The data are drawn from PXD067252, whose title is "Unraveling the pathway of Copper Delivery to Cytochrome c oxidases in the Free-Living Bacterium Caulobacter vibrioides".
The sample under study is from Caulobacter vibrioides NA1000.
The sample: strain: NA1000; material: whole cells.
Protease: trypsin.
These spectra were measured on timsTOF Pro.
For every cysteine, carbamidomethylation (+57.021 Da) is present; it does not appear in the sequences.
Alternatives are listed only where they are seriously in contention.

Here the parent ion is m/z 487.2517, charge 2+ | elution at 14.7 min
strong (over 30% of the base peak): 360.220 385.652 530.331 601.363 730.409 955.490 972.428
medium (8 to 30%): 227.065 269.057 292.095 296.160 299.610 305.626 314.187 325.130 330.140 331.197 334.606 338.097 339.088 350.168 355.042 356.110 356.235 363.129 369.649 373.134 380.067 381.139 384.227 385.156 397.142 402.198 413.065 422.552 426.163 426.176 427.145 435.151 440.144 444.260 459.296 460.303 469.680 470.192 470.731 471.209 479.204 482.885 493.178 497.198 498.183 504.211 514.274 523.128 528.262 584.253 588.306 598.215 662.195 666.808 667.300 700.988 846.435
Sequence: QDEAAVAAAK - 0.99
Mods: none | Molecular formula: C40H68N12O16 | Mass error: +1.3 ppm | Explained intensity: 34% | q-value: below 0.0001
Peak labels:
  227.065 b2-NH3
  356.110 b3-NH3
  360.220 y4
  373.134 b3
  426.163 b4-H2O
  427.145 b4-NH3
  459.296 y5
  497.198 b5-H2O
  498.183 b5-NH3
  530.331 y6
  601.363 y7
  667.300 b7-H2O
  730.409 y8